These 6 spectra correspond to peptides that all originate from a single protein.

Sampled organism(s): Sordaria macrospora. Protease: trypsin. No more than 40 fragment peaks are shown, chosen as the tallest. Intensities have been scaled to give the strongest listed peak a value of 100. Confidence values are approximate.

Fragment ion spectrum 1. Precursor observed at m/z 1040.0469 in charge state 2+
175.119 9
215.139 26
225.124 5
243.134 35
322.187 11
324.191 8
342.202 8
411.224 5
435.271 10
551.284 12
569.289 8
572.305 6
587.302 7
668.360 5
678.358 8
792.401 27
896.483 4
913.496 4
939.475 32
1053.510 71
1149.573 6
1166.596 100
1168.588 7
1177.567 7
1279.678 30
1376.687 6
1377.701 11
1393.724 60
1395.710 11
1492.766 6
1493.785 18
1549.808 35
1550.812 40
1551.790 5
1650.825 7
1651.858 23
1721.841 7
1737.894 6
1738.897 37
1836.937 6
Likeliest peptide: ELVSTGVNILNFNNEIFR
Confidence: 0.99
Fragment ions:
1166.596 y9
1053.510 y8
1393.724 y11
1550.812 y13+i
1549.808 y13
243.134 b2
939.475 y7
1279.678 y10
792.401 y6
215.139 a2
322.187 y2
435.271 y3
175.119 y1
569.289 b6-H2O
678.358 y5
342.202 b3
324.191 b3-H2O
587.302 b6
1149.573 y9-NH3
1376.687 y11-NH3
1737.894 y15
411.224 b4-H2O
668.360 b7-H2O
225.124 b2-H2O
896.483 b9-NH3
913.496 b9

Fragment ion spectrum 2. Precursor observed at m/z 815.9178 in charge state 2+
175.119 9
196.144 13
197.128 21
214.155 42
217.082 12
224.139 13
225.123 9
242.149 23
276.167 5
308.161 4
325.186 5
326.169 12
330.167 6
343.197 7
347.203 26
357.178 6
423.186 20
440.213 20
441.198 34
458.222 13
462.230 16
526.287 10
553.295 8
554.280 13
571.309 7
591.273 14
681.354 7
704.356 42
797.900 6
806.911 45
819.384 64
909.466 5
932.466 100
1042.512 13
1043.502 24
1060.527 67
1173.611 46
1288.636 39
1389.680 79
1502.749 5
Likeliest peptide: QLTDLQLDLEDATR
Confidence: 0.99
Fragment ions:
932.466 y8
1389.680 y12
1060.527 y9
819.384 y7
1173.611 y10
806.911 p-H2O^2
704.356 y6
214.155 a2
1288.636 y11
441.198 b4-NH3
347.203 y3
1043.502 y9-NH3
242.149 b2
440.213 b4-H2O
462.230 y4
591.273 y5
1042.512 y9-H2O
224.139 b2-H2O
554.280 b5-NH3
458.222 b4
326.169 b3-NH3
217.082 TD internal
225.123 b2-NH3
175.119 y1
553.295 b5-H2O
571.309 b5
343.197 b3
681.354 b6-H2O
357.178 DLQ internal
330.167 LTD internal
325.186 b3-H2O
276.167 y2
909.466 b8-H2O

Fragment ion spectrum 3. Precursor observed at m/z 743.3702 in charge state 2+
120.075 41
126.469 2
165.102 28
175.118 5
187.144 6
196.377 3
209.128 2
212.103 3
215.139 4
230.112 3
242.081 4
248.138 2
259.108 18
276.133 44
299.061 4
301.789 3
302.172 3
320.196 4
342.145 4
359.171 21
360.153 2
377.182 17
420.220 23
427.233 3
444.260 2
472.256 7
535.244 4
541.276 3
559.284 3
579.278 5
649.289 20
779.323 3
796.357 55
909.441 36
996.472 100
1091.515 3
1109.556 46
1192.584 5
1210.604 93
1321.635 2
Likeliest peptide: FQTLSLFNDSSAR
Confidence: 0.99
Fragment ions:
996.472 y9
1210.604 y11
796.357 y7
1109.556 y10
276.133 b2
909.441 y8
420.220 y4
359.171 b3-H2O
649.289 y6
259.108 b2-NH3
377.182 b3
472.256 b4-H2O
187.144 TL-CO internal
1192.584 y11-H2O
175.118 y1
535.244 y5
215.139 TL internal
302.172 TLS internal
779.323 y7-NH3
559.284 b5-H2O
212.103 QT-H2O internal
230.112 QT internal
1321.635 y12-NH3
248.138 a2
360.153 b3-NH3

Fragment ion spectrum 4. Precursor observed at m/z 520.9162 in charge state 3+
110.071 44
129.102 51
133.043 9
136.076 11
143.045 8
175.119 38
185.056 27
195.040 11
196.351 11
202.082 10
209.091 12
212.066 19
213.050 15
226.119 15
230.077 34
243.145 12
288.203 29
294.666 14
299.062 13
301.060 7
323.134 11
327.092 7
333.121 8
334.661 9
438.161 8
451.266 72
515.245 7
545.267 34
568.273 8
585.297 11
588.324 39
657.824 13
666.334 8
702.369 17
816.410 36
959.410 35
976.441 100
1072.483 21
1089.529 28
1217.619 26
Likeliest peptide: DNNKLC[+57.0215]NNHYLR
Confidence: 0.99
Fragment ions:
976.441 y7
451.266 y3
110.071 imm H
588.324 y4
175.119 y1
816.410 y6
959.410 y7-NH3
230.077 b2
545.267 y8^2
288.203 y2
1089.529 y8
1217.619 y9
212.066 b2-H2O
702.369 y5
213.050 b2-NH3
294.666 y4^2
657.824 y10-NH3^2
243.145 NK internal
585.297 b5
136.076 imm Y
202.082 a2
133.043 imm C(cam)
568.273 b5-NH3
666.334 y10^2
515.245 p-NH3^3
327.092 b3-NH3

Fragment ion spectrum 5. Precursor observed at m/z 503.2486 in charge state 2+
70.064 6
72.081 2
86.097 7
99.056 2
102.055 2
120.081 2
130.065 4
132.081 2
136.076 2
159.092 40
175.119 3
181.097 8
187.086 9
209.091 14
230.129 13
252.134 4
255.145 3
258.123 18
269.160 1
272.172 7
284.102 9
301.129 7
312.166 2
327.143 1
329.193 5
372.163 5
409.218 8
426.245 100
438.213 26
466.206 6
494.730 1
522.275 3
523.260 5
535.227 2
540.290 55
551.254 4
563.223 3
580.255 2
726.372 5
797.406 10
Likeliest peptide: [-17.0265]-QPAWNPGPR
Confidence: 0.99
Fragment ions:
426.245 y4
540.290 y5
159.092 imm W
438.213 a4
258.123 AW internal
209.091 b2
230.129 AW-CO internal
797.406 y7
409.218 y4-NH3
181.097 a2
301.129 WN internal
272.172 y2
466.206 b4
70.064 imm P
726.372 y6
523.260 y5-NH3
329.193 y3
252.134 a3
175.119 y1
255.145 y2-NH3
563.223 b5-NH3
580.255 b5
312.166 y3-NH3
494.730 p-NH3^2

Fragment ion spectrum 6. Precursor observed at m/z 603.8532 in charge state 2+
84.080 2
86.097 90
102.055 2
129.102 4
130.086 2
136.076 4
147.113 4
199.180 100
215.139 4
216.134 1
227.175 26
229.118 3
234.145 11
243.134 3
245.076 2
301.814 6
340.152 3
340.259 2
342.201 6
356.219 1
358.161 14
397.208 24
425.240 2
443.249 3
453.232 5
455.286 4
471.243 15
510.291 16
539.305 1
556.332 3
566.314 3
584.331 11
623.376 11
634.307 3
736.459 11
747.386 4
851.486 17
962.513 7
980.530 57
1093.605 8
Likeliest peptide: LIEDLLLYSK
Confidence: 0.99
Fragment ions:
199.180 a2
86.097 imm L/I
980.530 y8
227.175 b2
397.208 y3
851.486 y7
510.291 y4
471.243 b4
358.161 IED internal
623.376 y5
584.331 b5
736.459 y6
234.145 y2
1093.605 y9
962.513 y8-H2O
342.201 DLL internal
453.232 b4-H2O
455.286 DLLL internal
147.113 y1
215.139 IE-CO internal
136.076 imm Y
129.102 y1-H2O
556.332 a5
243.134 IE internal
340.152 IED-H2O internal
443.249 a4
229.118 DL internal
566.314 b5-H2O
340.259 LLL internal
245.076 ED internal
130.086 y1-NH3
102.055 imm E
84.080 imm K-NH3
216.134 y2-H2O
356.219 b3

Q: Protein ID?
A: C3H1-type domain-containing protein (SMACR_07226, A0A8S8ZRD7).

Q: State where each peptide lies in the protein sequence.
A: FQTLSLFNDSSAR (15-27), LIEDLLLYSK (28-37), QLTDLQLDLEDATR (53-66), ELVSTGVNILNFNNEIFR (257-274), QPAWNPGPR (359-367), DNNKLCNNHYLR (388-399).

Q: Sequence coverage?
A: 16% coverage, from 76 of 486 residues.